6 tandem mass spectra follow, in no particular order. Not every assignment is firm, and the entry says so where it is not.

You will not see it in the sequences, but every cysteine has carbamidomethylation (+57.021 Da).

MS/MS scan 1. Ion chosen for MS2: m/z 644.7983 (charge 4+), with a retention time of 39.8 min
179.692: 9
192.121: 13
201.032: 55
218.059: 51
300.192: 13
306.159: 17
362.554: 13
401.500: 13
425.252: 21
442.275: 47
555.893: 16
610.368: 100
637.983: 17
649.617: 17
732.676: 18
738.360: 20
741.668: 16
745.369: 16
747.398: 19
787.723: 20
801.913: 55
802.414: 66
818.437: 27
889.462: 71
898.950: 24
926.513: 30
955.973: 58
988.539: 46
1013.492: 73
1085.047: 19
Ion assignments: b(2) = 218.06, y(4)-17 = 425.25, y(4) = 442.28, y(6) = 610.37, y(13)^2+ = 745.37, y(14)^2+ = 801.91, y(14)^2+ iso1 = 802.41, y(16)^2+ = 898.95, y(9) = 926.51, y(17)^2+ = 955.97, y(18)^2+ = 1013.49
Call: GCFWDNGHLYREDQTSPAPGLR, 0.90
PTMs: only the fixed ones
Mass error: -0.8 ppm
Source protein: Phosphoinositide-3-kinase-interacting protein 1 (PIK3IP1, Q96FE7)
Protein positions: 24-45

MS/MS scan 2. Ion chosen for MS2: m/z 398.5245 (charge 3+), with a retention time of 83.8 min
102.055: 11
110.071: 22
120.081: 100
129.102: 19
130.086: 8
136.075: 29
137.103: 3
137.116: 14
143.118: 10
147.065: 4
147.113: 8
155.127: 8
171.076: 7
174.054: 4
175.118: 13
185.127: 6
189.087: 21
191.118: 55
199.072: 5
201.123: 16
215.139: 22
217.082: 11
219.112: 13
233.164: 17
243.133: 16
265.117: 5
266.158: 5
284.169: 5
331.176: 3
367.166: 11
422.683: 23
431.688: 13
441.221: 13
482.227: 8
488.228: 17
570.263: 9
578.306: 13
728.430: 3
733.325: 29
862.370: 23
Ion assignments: imm E = 102.06, imm H = 110.07, imm F = 120.08, imm Y = 136.08, y(1) = 175.12, a(2) = 191.12, int. IE-28 = 215.14, b(2) = 219.11, int. IE = 243.13, y(5)^2+ = 367.17, y(6)-18^2+ = 422.68, y(6)^2+ = 431.69, y(3) = 441.22, y(7)^2+ = 488.23, y(4) = 570.26, y(5) = 733.33, y(6) = 862.37
Call: AFIEYEHER, 0.99
PTMs: none
Mass error: +0.3 ppm
Source protein: U1 small nuclear ribonucleoprotein 70 kDa (SNRNP70, P08621)
Protein positions: 147-155

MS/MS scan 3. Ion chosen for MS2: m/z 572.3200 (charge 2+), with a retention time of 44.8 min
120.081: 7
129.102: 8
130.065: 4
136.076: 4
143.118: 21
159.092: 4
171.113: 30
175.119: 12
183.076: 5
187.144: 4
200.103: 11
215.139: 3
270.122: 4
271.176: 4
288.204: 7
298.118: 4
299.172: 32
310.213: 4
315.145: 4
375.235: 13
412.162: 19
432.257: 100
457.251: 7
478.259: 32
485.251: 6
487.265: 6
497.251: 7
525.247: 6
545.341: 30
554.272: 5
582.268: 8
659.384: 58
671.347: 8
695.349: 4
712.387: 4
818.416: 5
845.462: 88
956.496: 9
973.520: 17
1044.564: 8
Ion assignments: a(2) = 143.12, imm W = 159.09, b(2) = 171.11, y(1) = 175.12, int. AQ = 200.10, a(3) = 271.18, y(2) = 288.20, b(3) = 299.17, int. QW = 315.15, y(3) = 375.24, y(4) = 432.26, y(8)-18^2+ = 478.26, b(4) = 485.25, y(8)^2+ = 487.27, y(5) = 545.34, b(5)-17 = 582.27, y(6) = 659.38, b(6)-17 = 695.35, y(7) = 845.46, y(8)-17 = 956.50, y(8) = 973.52, y(9) = 1044.56
Call: VAQWNIGSLR, 0.90
PTMs: none
Mass error: +5.1 ppm
Source protein: Lysine-specific demethylase 4B (KDM4B, O94953)
Protein positions: 146-155

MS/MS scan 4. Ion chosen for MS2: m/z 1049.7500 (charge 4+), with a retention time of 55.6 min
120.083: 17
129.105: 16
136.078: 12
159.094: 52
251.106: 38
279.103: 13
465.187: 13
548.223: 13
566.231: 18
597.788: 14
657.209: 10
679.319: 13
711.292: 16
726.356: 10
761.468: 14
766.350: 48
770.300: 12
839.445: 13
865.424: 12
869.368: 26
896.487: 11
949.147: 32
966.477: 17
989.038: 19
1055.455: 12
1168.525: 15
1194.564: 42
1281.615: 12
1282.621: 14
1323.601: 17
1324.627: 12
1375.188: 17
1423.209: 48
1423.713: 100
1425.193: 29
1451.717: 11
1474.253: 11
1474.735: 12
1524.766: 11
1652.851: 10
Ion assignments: imm F = 120.08, y(1)-18 = 129.11, imm Y = 136.08, imm W = 159.09, y(11)^2+ = 597.79, y(6) = 679.32, y(13)^2+ = 726.36, y(7) = 766.35, y(15)^2+ = 839.45, y(8) = 865.42, b(7)-17 = 869.37, y(9) = 966.48, y(17)^2+ = 989.04, y(11) = 1194.56, y(12) = 1323.60, y(23)-18^2+ = 1375.19, y(24)-18^2+ = 1423.71, y(13) = 1451.72
Call: YWTYQGSFTTPPCEECIVWLLLKEPMTVSSDQMAK, 0.60

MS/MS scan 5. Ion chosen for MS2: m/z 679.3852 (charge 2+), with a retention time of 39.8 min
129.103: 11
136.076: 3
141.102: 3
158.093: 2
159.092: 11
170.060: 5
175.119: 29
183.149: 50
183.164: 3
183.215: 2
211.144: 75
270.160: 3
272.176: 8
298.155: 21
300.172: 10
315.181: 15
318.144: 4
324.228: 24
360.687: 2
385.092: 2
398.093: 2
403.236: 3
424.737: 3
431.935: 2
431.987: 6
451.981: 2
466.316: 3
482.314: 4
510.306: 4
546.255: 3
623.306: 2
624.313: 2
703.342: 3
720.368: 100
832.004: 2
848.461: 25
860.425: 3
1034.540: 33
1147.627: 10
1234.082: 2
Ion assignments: imm Y = 136.08, y(1)-17 = 158.09, imm W = 159.09, y(1) = 175.12, a(2) = 183.15, b(2) = 211.14, int. IW-28 = 272.18, int. IW = 300.17, int. WK = 315.18, int. PGY = 318.14, b(3) = 324.23, y(6)^2+ = 360.69, y(7)^2+ = 424.74, a(4) = 482.31, b(4) = 510.31, int. PGYLD = 546.26, y(6)-17 = 703.34, y(6) = 720.37, y(7) = 848.46, y(8) = 1034.54, y(9) = 1147.63
Call: PLIWKPGYLDR, 0.99
PTMs: none
Mass error: +0.3 ppm
Source protein: Small ribosomal subunit protein mS27 (MRPS27, Q92552)
Protein positions: 248-258

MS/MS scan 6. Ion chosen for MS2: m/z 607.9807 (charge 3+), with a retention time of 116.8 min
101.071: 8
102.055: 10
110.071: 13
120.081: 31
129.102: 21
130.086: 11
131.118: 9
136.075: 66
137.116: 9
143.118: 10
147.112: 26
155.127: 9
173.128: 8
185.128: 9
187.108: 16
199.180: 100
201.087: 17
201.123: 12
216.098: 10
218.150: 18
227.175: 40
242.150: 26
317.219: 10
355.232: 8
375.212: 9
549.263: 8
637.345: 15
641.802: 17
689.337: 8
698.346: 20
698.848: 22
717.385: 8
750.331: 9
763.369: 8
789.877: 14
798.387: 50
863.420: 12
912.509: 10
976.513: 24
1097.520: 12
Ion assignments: imm Q = 101.07, imm E = 102.06, imm H = 110.07, y(1)-18 = 129.10, y(1)-17 = 130.09, y(1) = 147.11, int. IA = 185.13, a(2) = 199.18, int. AE = 201.09, y(2)-17 = 201.12, y(2) = 218.15, b(2) = 227.18, y(3) = 317.22, y(10)^2+ = 549.26, y(12)^2+ = 641.80, y(13)-18^2+ = 689.34, y(13)^2+ = 698.35, y(13)^2+ iso1 = 698.85, y(15)-17^2+ = 789.88, y(15)^2+ = 798.39, y(10) = 1097.52
Call: IIAEIGQN[+0.9840]HQGDLDVAK, 0.70; or IIAEIGQNHQ[+0.9840]GDLDVAK, 0.30
Same sequence; the site is what is uncertain.
Source protein: N-acetylneuraminate-9-phosphate synthase (NANS, Q9NR45)
Protein positions: 21-37

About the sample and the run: Organism: Homo sapiens. The spectra were recorded with HCD fragmentation.